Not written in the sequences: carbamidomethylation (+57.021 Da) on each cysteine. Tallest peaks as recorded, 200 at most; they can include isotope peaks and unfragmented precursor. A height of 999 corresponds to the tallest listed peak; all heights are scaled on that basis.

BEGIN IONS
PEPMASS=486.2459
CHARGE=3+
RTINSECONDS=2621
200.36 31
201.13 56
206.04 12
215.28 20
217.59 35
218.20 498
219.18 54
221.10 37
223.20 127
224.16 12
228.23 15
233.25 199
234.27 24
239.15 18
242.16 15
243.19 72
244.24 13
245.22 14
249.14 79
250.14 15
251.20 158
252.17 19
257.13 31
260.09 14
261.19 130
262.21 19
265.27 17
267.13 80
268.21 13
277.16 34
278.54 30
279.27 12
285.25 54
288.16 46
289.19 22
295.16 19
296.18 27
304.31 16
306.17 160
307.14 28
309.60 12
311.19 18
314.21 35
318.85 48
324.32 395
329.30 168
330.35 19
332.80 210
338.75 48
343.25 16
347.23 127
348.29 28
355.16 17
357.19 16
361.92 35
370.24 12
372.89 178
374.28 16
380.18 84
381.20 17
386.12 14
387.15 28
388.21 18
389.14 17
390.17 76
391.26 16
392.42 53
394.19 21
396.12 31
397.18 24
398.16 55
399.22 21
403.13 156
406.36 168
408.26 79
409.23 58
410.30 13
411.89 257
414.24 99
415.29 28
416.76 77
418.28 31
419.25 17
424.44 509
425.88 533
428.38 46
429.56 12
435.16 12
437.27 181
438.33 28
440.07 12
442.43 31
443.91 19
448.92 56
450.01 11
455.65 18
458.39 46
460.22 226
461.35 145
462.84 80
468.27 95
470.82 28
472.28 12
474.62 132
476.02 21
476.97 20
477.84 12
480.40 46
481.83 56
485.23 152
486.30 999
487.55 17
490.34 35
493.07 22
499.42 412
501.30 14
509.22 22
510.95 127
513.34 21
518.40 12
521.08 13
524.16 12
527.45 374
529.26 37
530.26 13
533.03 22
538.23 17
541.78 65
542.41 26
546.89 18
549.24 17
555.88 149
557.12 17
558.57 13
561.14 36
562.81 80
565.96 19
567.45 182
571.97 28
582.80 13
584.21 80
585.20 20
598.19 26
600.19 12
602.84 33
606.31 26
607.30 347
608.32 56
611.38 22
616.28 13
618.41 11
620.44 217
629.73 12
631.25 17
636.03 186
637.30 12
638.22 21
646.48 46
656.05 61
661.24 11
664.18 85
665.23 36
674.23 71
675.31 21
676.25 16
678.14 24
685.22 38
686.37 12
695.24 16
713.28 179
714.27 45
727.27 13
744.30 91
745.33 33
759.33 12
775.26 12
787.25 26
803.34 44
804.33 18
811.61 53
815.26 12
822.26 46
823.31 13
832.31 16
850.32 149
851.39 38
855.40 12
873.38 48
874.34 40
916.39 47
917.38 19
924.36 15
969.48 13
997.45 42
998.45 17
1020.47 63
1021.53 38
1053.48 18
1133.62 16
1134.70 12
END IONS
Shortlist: {"GEHLFEHFIEAK": "99%"}
Calculated mass: 1455.7147 Da | Intensity explained: 38% | Backbone bonds with an ion: 10 of 11 | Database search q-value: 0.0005 | Protein match: Glutamine synthetase (glnA, P12425) | Position in protein: 410-421 | Organism: Bacillus subtilis | Precursor neutral mass: 1455.716 Da | Cleavage: one end was not made by the enzyme
Explained peaks:
218.20,y2
347.23,y3
372.89,y6^2+
416.76,b7-H2O^2+
424.44,y10^3+
425.88,b7^2+
437.27,b4 or y7^2+
460.22,y4
480.40,prec-H2O^3+
499.42,b8^2+
510.95,y8^2+
555.88,b9^2+
567.45,y9^2+
584.21,b5
585.20,b5 M+1
607.30,y5
608.32,y5 M+1
620.44,b10^2+
636.03,y10^2+
656.05,b11^2+
713.28,b6
714.27,b6 M+1
744.30,y6
745.33,y6 M+1
850.32,b7
851.39,b7 M+1
873.38,y7
997.45,b8
998.45,b8 M+1
1020.47,y8
1021.53,y8 M+1
1133.62,y9
1134.70,y9 M+1

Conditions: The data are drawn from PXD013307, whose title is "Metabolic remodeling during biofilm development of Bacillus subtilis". Material from Bacillus subtilis subsp. subtilis NCIB 3610 = ATCC 6051 = DSM 10 was analysed. Sample conditions: strain: NCIB 3610; material: pellicle biofilm cells; time: 32 h. Enzymatic digestion was performed using trypsin. Ions fragmented via HCD. Fragment m/z values are accurate only to about 0.5.